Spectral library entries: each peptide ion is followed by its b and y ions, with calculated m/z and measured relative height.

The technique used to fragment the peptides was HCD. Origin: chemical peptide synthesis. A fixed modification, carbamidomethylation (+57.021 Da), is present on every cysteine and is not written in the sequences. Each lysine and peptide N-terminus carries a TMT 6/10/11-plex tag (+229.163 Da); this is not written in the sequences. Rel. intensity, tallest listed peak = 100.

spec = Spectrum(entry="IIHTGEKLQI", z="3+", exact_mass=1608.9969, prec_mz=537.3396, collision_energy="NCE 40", moz=[132.10,260.16,297.20,343.25,347.73,376.24,440.76,456.34,577.84,593.40,619.39,675.93,694.44,739.96,751.47,859.55,880.51,916.57,1017.61], y=[2.0,2.0,32.0,46.0,17.0,9.0,20.0,100.0,1.0,23.0,12.0,4.0,2.0,1.0,1.0,4.0,4.0,12.0,6.0], label=["y1","y2","b3^2+","b1","b4^2+","b5^2+","b6^2+","b2","y8^2+","b3","b7^2+","b8^2+","b4","b9^2+","b5","y5","b6","y6","y7"])

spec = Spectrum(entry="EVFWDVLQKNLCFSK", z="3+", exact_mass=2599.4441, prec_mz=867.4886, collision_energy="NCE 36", moz=[359.21,376.28,458.28,463.31,605.35,610.38,677.90,741.93,770.41,791.43,798.47,802.47,848.01,859.49,883.49,905.52,906.46,916.03,996.04,997.53,998.56,1005.52,1069.58,1072.09,1113.10,1118.61,1121.63,1246.67,1354.79], y=[66.2,61.0,49.3,31.2,42.8,23.4,20.8,28.6,44.2,16.9,22.1,24.7,57.1,41.6,23.4,23.4,100.0,15.6,13.0,31.2,33.8,35.1,10.4,33.8,10.4,16.9,22.1,13.0,11.7], label=["b1","y1","b2","y2","b3","y3","y7^2+","y8^2+","y4","b4","y9^2+","b9^2+","y10^2+","b10^2+","y5","y11^2+","b5","b11^2+","b12^2+","y6","y12^2+","b6","b13^2+","y13^2+","b14^2+","b7","y14^2+","b8","y7"])

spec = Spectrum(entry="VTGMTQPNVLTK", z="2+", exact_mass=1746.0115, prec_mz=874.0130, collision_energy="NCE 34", moz=[329.24,376.28,430.29,450.79,477.32,487.31,618.35,689.48,719.40,803.52,847.45,900.57,944.51,1028.63,1058.55,1129.68,1157.62,1260.72,1270.70,1317.74,1371.75,1418.79], y=[66.0,50.0,28.0,2.0,54.0,23.0,34.0,12.0,32.0,3.0,79.0,100.0,1.0,8.0,11.0,15.0,12.0,3.0,9.0,8.0,4.0,14.0], label=["b1","y1","b2","y6^2+","y2","b3","b4","y4","b5","y5","b6","y6","b7","y7","b8","y8","b9","y9","b10","y10","b11","y11"])

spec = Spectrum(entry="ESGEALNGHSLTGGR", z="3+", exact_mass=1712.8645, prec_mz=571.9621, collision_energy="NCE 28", moz=[364.20,449.73,562.78,590.33,606.31,632.31,703.35], y=[33.3,33.3,66.7,100.0,33.3,33.3,66.7], label=["y7^2+","y9^2+","b9^2+","y6","y12^2+","b4","b5"])

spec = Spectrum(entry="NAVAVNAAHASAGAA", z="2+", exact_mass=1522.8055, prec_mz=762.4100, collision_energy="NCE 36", moz=[161.09,344.21,415.25,514.32,539.30,574.82,584.28,585.36,618.34,682.37,684.42,717.89,798.47,869.50,940.54], y=[6.0,9.0,24.0,30.0,55.0,7.0,18.0,38.0,18.0,37.0,35.0,14.0,34.0,51.0,100.0], label=["y2","b1","b2","b3","b9^2+","b10^2+","y7","b4","b11^2+","b13^2+","b5","b14^2+","b6","b7","b8"])

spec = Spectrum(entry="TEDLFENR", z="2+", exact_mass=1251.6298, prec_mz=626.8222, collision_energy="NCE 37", moz=[175.12,289.16,331.22,418.20,460.26,565.27,575.29,678.36,688.37,793.38,835.44,922.43,964.48], y=[38.0,70.0,11.0,4.0,13.0,8.0,100.0,67.0,59.0,14.0,38.0,11.0,33.0], label=["y1","y2","b1","y3","b2","y4","b3","y5","b4","y6","b5","y7","b6"])

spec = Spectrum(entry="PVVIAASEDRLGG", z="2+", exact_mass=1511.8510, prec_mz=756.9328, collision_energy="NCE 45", moz=[133.06,246.14,327.22,402.25,426.29,517.27,525.36,638.44,646.32,709.48,733.35,780.52,804.38,867.55,875.42,988.51,1087.57,1111.62,1186.64], y=[4.0,7.0,10.0,93.0,100.0,34.0,93.0,48.0,4.0,30.0,7.0,12.0,7.0,3.0,14.0,10.0,9.0,3.0,4.0], label=["y2","y3","b1","y4","b2","y5","b3","b4","y6","b5","y7","b6","y8","b7","y9","y10","y11","b9","y12"])